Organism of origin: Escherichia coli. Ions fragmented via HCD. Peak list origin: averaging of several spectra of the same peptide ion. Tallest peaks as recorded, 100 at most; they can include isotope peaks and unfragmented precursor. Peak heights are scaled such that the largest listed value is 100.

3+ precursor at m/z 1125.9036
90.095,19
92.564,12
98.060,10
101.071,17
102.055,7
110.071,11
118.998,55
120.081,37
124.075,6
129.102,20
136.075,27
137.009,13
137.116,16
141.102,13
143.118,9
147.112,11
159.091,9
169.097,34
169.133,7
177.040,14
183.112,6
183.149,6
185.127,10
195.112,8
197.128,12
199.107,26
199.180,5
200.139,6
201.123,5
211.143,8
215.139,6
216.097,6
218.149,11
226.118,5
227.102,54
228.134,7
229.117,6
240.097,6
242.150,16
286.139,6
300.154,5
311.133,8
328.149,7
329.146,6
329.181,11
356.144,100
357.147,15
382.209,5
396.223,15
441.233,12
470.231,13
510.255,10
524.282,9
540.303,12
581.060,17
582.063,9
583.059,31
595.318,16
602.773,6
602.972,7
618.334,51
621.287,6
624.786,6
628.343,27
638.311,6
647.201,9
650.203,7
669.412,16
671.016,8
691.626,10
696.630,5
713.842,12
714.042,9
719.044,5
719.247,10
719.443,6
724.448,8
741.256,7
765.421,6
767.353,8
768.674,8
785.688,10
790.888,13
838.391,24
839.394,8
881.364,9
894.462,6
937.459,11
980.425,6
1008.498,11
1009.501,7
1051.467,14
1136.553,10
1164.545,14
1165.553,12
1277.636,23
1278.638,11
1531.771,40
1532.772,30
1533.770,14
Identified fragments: 101.071 Q immonium | 102.055 E immonium | 120.081 F immonium | 129.102 y1-H2O | 136.075 Y immonium | 147.112 y1 | 200.139 y2-H2O | 201.123 y2-NH3 | 216.097 internal TGG | 218.149 y2 | 242.150 internal AVA | 300.154 internal VAE | 311.133 internal AEQ-H2O | 329.146 internal AEQ | 329.181 y3-H2O | 356.144 internal PEE | 357.147 internal PEE 13C | 396.223 internal PAVQ | 510.255 y4 | 524.282 internal PAVQQ | 595.318 internal PAVQQA | 621.287 y5-NH3 | 638.311 y5 | 767.353 y6 | 838.391 y7 | 839.394 y7 13C | 881.364 b10 | 937.459 y8 | 980.425 b11 | 1008.498 y9 | 1009.501 y9 13C | 1051.467 b12 | 1136.553 y10 | 1164.545 b13 | 1165.553 b13 13C | 1277.636 b14 | 1278.638 b14 13C | 1531.771 y14 | 1532.772 y14 13C | 1533.770 y14 13C2
Sequences that fit: {"MTGGGFGGCIVALIPEELVPAVQQAVAEQYEAK": "90%"}
PTMs: none | Formula: C150H239N37O47S2 | Theoretical neutral mass: 3374.6890 Da | Intensity explained: 45% | Backbone bonds with an ion: 15 of 32 | Stretches of unproven order: M1-I10, P15-V19, P20-Q23, Y30-E31